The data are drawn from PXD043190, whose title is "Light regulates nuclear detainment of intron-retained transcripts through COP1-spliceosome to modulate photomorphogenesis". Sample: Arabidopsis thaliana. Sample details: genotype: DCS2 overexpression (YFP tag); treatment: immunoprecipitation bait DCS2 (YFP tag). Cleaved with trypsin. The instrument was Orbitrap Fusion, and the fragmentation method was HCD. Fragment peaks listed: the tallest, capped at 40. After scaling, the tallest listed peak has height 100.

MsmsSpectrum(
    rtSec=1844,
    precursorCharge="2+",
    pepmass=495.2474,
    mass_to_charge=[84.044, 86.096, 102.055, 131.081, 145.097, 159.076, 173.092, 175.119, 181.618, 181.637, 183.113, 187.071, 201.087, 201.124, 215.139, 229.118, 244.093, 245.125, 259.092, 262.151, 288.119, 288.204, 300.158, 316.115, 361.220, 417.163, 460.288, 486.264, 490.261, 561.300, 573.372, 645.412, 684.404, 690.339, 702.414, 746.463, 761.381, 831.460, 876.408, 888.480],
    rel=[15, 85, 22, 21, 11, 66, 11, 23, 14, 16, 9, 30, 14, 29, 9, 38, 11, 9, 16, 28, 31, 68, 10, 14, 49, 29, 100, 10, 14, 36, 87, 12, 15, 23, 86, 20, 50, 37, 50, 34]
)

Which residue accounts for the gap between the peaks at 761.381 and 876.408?
The difference is 115.027, which corresponds to aspartate (D), residue mass 115.027.

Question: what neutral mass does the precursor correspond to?
Subtract 1.00728 from the m/z and multiply the result by 2: 988.480 Da.

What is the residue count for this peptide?
The peptide is 9 residues long.

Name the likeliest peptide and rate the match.
  IDAEASDLR (99%)

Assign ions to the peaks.
84.044 imm. E-H2O
86.096 imm. L/I
102.055 imm. E
175.119 y1
201.124 a2
229.118 b2
288.204 y2
300.158 b3
316.115 DAE internal
490.261 y4
561.300 y5
690.339 y6
761.381 y7
876.408 y8
Probable second peptide in the scan: TGEEIVVSR/2 at m/z 495.27, with b2 159.076, y2 262.151, b3 288.119, y3 361.220, b4 417.163, y4 460.288, y5 573.372, y6 702.414, y7 831.460, y8 888.480